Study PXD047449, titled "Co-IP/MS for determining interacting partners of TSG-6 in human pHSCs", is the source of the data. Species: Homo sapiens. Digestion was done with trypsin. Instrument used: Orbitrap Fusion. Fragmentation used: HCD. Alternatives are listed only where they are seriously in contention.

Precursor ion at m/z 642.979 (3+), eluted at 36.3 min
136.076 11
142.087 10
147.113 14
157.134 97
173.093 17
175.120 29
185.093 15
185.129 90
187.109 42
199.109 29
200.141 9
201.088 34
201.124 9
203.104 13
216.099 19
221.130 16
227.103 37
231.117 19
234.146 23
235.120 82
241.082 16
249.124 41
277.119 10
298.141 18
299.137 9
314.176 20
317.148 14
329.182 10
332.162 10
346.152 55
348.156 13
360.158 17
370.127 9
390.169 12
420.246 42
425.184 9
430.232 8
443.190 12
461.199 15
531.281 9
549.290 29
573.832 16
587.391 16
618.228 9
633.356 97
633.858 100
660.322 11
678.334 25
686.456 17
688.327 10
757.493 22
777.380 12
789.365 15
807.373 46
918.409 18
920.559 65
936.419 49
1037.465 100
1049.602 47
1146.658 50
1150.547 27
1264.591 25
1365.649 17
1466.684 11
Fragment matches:
m/z 147.113: y1 +K
m/z 234.146: y2 +S
m/z 420.246: y3 +K[Carboxymethyl]
m/z 549.290: y4 +E
m/z 678.334: y5 +E
m/z 807.373: y6 +E
m/z 936.419: y7 +E
m/z 1037.465: y8 +T
m/z 1150.547: y9 +L
m/z 1264.591: y10 +N
m/z 1365.649: y11 +T
m/z 1466.684: y12 +T
m/z 185.129: b2 +IA
m/z 314.176: b3 +E
m/z 777.380: b7
m/z 531.281: y4-H2O
m/z 660.322: y5-H2O
m/z 789.365: y6-H2O
m/z 918.409: y7-H2O
m/z 157.134: a2
m/z 299.137: internal-TTN-H2O
m/z 317.148: internal-TTN
m/z 329.182: internal-TNL
m/z 348.156: internal-AEF
m/z 430.232: internal-TTNL
Hits: {"IAEFTTNLTEEEEK[Carboxymethyl]SK": "moderate, 75%"}
Neutral mass: 1925.915 Da